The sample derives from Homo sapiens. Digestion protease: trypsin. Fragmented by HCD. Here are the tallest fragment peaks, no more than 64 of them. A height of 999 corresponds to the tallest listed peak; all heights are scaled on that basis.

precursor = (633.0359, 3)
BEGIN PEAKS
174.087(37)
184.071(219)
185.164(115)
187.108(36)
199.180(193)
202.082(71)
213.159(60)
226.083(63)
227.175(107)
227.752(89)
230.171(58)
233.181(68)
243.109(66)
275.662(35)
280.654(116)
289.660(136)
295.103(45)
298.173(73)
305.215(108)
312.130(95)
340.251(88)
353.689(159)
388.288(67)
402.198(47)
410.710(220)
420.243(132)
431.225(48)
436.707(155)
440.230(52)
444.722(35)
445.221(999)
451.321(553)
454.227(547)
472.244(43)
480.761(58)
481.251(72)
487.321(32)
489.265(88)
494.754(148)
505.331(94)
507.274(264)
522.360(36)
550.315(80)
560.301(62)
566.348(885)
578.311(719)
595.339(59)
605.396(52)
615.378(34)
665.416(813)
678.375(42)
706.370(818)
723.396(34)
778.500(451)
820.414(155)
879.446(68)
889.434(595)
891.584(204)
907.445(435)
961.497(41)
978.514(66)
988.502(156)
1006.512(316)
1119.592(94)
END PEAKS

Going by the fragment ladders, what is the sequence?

The neutral mass of the precursor (m/z 633.0359, 3+) is 1896.086 Da.

y-ion series, C-terminus onward, starting at 19.018 (water plus a proton):
y1 451.321: +432.303 = K(+304.21)
y2 566.348: +115.027 = D
y3 665.416: +99.068 = V
y4 778.500: +113.084 = L/I
y5 891.584: +113.084 = L/I
From the last y ion to the intact peptide (MH+): 1005.51 = unidentified residues

b series, reading in from the N-terminus, initial value a proton (1.007):
b1 420.243: +419.236 = D with the terminal +304.21
b2 507.274: +87.031 = S
b3 578.311: +71.037 = A
b4 706.370: +128.059 = Q
b5 820.414: +114.044 = N
b6 907.445: +87.031 = S
b7 1006.512: +99.067 = V
b8 1119.592: +113.080 = L/I

The peptide in the match is (+304.21)-DSAQNSVIIVDK(+304.21), at 1896.081 Da by calculation. The mass differences alone cannot distinguish L from I.

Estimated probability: 99%
Peak identities:
ion	m/z
NS-CO internal	174.087
NS-H2O internal	184.071
VI-CO internal	185.164
SV internal	187.108
II-CO internal	199.180
NS internal	202.082
VI internal	213.159
II internal	227.175
QN internal	243.109
intact tag	305.215
b1	420.243
y1	451.321
y6-NH3(2+)	487.321
b2-H2O	489.265
b2	507.274
a3	550.315
b3-H2O	560.301
y2	566.348
b3	578.311
y3	665.416
a4	678.375
b4	706.370
y4	778.500
b5	820.414
a6	879.446
b6-H2O	889.434
y5	891.584
b6	907.445
a7	978.514
b7-H2O	988.502
b7	1006.512
b8	1119.592